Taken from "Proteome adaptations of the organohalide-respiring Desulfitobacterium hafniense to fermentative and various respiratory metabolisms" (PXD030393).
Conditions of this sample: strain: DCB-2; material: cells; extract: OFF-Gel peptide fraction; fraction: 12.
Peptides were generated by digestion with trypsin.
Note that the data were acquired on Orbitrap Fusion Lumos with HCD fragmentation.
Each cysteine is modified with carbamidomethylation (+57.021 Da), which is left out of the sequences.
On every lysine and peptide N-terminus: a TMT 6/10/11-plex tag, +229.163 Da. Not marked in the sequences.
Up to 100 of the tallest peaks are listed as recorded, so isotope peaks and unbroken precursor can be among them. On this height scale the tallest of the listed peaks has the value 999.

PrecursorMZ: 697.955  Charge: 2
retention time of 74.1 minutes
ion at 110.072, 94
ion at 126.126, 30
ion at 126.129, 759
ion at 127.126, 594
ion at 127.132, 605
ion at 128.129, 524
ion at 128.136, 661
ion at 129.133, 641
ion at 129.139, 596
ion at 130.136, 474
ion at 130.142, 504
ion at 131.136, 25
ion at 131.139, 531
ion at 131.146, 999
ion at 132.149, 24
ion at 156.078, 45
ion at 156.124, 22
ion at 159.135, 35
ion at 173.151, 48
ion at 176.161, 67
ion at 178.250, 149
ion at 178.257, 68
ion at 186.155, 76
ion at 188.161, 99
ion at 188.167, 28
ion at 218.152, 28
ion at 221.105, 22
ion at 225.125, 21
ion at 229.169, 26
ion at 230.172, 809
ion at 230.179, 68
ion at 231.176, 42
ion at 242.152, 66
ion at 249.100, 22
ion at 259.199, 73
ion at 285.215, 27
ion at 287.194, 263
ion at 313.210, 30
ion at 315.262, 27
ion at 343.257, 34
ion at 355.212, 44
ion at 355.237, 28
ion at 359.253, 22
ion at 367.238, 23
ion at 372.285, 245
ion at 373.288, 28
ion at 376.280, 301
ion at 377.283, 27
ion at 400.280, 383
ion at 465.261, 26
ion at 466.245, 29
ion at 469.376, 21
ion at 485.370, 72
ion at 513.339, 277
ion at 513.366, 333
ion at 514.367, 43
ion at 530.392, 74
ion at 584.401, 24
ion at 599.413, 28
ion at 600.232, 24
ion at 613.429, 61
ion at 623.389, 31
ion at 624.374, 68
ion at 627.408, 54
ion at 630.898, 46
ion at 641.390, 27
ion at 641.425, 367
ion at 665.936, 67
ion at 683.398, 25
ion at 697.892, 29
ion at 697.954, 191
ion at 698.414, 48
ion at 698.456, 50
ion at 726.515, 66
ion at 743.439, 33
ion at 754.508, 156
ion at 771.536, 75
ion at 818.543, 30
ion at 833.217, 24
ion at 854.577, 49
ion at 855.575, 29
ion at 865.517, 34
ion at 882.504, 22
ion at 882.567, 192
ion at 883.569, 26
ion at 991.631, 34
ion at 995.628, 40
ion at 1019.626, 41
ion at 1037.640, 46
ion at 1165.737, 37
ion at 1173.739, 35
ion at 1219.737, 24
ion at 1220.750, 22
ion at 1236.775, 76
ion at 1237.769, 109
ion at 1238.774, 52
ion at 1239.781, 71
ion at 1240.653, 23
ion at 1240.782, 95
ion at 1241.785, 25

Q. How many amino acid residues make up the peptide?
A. It contains 8 residues.

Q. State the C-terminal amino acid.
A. K = lysine.

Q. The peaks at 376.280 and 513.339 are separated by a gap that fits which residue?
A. Measured gap 137.059 versus residue mass 137.059: a match to histidine (H).

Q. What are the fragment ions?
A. y1 +K = 376.28, y2 +H = 513.34, y6 = 995.63, b1 +G = 287.19, b2 +L = 400.28, b3 +L = 513.37, b4 +Q = 641.43, b5 +L = 754.51, b6 +Q = 882.57, b7 +H = 1019.63, y1-NH3 = 359.25, y3-H2O = 623.39, y3-NH3 = 624.37, y5-NH3 = 865.52, a1 = 259.20, a2 = 372.29, a3 = 485.37, a4 = 613.43, a5 = 726.52, a6 = 854.58, a7 = 991.63, precursor++ = 697.95, internal-LQ = 242.15, internal-LLQ = 355.24, immonium H = 110.07, intact tag = 230.17, reporter = 126.13, reporter = 126.13, reporter = 127.13, reporter = 127.13, reporter = 128.13, reporter = 128.14, reporter = 129.13, reporter = 129.14, reporter = 130.14, reporter = 130.14, reporter = 131.14, reporter = 131.14, reporter = 131.15, reporter M+1 = 132.15, intact tag M+1 = 231.18, a2 M+1 = 373.29, y1 M+1 = 377.28, b3 M+1 = 514.37, precursor++ M+1 = 698.46, a6 M+1 = 855.58, b6 M+1 = 883.57

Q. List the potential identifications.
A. GLLQLQHK
Assignment confidence: 99%

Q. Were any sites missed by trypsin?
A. No.